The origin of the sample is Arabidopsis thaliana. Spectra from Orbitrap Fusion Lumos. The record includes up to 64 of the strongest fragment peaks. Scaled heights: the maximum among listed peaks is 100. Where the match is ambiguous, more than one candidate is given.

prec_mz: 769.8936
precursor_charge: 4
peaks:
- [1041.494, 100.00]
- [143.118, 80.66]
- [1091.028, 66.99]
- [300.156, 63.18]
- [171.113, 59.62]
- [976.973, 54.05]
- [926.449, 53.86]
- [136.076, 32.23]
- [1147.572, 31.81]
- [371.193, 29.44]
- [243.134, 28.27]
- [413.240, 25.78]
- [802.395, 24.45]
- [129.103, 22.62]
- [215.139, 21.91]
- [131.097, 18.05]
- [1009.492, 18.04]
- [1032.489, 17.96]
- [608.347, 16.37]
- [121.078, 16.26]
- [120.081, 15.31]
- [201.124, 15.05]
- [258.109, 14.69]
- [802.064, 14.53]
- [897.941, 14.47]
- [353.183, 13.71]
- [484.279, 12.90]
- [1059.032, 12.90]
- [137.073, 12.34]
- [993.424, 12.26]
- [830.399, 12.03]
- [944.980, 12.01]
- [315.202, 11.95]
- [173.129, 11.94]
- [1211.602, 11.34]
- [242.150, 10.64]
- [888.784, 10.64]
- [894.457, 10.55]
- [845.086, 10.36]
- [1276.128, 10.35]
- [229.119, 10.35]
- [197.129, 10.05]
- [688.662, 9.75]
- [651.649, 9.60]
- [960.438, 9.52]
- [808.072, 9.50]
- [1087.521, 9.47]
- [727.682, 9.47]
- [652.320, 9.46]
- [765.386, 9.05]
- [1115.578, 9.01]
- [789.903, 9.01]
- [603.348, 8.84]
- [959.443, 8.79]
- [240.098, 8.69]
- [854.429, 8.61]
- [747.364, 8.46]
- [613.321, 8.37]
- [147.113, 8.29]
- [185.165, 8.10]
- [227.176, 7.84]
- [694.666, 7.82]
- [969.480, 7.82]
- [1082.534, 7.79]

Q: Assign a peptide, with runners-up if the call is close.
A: AVEILEQLVETGSETM[Oxidation]DVRNKDEVISR [firm, 99%]

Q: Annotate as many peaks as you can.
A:
mz,ion
143.12,a2
171.11,b2
173.13,IS-CO internal
201.12,IS internal
215.14,EI-CO internal
227.18,IL internal
229.12,VE internal
240.10,EQ-H2O internal
242.15,QL internal
243.13,EI internal
258.11,EQ internal
300.16,b3
353.18,LEQ-H2O internal
371.19,LEQ internal
413.24,b4
484.28,ILEQ internal
603.35,y5
608.35,y10^2+
651.65,y17^3+
694.67,y18^3+
727.68,y19^3+
765.39,y20^3+
789.90,y13^2+
808.07,y21^3+
854.43,y14^2+
888.78,y23^3+
894.46,y16-CH4SO^2+
897.94,y15^2+
926.45,y16^2+
944.98,y17-CH4SO^2+
969.48,y25^3+
976.97,y17^2+
1009.49,y18-CH4SO^2+
1032.49,y18-H2O^2+
1041.49,y18^2+
1059.03,b19^2+
1091.03,y19^2+
1115.58,y20-CH4SO^2+
1147.57,y20^2+
1211.60,y21^2+
1276.13,y22^2+

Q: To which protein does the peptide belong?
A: T-complex protein 1 subunit theta (CCT8, Q94K05), residues 139 to 165.